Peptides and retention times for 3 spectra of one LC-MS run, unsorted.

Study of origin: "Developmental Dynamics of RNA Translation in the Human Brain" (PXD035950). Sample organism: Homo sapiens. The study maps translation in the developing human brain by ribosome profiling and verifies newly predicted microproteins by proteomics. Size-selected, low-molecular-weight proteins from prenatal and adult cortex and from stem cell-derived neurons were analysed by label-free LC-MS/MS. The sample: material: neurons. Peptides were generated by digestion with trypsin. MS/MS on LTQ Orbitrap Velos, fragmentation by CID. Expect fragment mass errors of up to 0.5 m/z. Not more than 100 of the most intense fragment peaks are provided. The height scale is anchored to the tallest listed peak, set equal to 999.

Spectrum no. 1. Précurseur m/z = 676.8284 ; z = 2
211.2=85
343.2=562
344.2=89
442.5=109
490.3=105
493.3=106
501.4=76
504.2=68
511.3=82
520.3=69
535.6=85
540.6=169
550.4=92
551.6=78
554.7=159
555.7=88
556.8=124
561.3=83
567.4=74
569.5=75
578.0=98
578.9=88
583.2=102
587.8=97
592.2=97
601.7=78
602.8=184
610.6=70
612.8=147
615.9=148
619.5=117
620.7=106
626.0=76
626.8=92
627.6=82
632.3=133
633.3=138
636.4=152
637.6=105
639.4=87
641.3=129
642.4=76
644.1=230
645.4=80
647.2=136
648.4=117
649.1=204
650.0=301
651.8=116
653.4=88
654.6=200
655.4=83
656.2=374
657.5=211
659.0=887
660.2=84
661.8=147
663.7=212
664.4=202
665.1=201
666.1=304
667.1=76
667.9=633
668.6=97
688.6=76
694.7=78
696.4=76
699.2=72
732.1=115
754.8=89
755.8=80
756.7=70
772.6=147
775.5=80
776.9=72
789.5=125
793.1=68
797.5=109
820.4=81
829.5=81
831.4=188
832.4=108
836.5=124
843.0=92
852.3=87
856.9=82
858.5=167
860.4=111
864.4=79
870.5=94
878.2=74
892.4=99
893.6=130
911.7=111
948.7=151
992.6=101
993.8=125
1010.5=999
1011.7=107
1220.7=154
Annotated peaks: 343.2 y3+ | 442.5 y4+ | 550.4 b5-NH3+ | 567.4 b5+ | 639.4 y6-H2O+ | 657.5 y6+ | 667.9 p-H2O++ | 696.4 b6+ | 797.5 b7+ | 992.6 b9-H2O+ | 1010.5 b9+ | 1011.7 b9+ iso1 | 1220.7 b11+
Peptide matches: {"YAFGQETNVPLN": "99%"}
tR = 70.1 min

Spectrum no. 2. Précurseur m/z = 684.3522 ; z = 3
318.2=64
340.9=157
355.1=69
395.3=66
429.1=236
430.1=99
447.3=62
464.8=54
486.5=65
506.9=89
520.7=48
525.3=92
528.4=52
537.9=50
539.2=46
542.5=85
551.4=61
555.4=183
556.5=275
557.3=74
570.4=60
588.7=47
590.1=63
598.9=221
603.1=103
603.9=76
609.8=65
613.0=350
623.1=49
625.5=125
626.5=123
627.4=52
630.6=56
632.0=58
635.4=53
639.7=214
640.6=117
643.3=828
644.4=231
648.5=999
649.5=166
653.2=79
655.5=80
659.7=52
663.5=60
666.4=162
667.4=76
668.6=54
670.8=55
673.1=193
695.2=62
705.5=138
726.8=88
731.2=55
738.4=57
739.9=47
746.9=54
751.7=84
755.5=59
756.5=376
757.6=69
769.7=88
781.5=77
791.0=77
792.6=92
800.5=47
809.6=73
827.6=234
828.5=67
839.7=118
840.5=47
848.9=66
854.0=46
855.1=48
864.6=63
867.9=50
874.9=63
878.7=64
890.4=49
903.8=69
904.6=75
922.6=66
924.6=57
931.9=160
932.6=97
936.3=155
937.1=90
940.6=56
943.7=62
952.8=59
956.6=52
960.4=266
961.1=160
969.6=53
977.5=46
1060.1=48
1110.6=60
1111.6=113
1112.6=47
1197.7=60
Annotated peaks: 318.2 y3+ | 447.3 y4+ | 506.9 b9++ | 556.5 b10++ | 613.0 b11++ | 643.3 y6+ | 644.4 y6+ iso1 | 648.5 b12++ | 738.4 y7-H2O+ | 756.5 y7+ | 757.6 y7+ iso1 | 827.6 y8+ | 828.5 y8+ iso1 | 931.9 b17++ | 940.6 y9+ | 960.4 b18++ | 1111.6 b10+ | 1112.6 b10+ iso1
Peptide matches: {"SVHPYEVAEVIALPVEQGN": "99%"}
tR = 94.8 min

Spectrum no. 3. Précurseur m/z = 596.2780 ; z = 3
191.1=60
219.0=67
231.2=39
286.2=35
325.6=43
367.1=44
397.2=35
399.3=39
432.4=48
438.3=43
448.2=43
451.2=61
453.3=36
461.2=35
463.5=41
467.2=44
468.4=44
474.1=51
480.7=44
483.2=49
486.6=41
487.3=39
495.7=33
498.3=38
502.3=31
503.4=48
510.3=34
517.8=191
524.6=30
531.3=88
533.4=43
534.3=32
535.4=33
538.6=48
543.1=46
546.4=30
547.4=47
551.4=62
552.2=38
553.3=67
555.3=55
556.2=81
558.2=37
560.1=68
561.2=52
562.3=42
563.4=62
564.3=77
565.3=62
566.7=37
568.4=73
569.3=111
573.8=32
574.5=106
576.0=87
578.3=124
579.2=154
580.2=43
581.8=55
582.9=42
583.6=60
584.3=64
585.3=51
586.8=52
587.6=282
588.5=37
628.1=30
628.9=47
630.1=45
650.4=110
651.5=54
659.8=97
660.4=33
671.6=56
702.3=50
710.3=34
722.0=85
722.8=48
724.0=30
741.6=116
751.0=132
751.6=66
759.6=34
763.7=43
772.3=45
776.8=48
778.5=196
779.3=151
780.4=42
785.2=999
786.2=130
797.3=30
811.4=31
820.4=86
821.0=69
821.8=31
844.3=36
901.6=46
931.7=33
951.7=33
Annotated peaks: 438.3 y4+ | 553.3 y5+ | 569.3 b11++ or a6+ | 579.2 b6-H2O+ | 580.2 b6-H2O+ iso1 | 650.4 y6+ | 651.5 y6+ iso1 | 659.8 y13++ | 741.6 y14++ | 785.2 y15++ | 797.3 y7+ | 820.4 y16++
Peptide matches: {"FASYGAHGAQFPDAYGK": "99%"}
tR = 57.3 min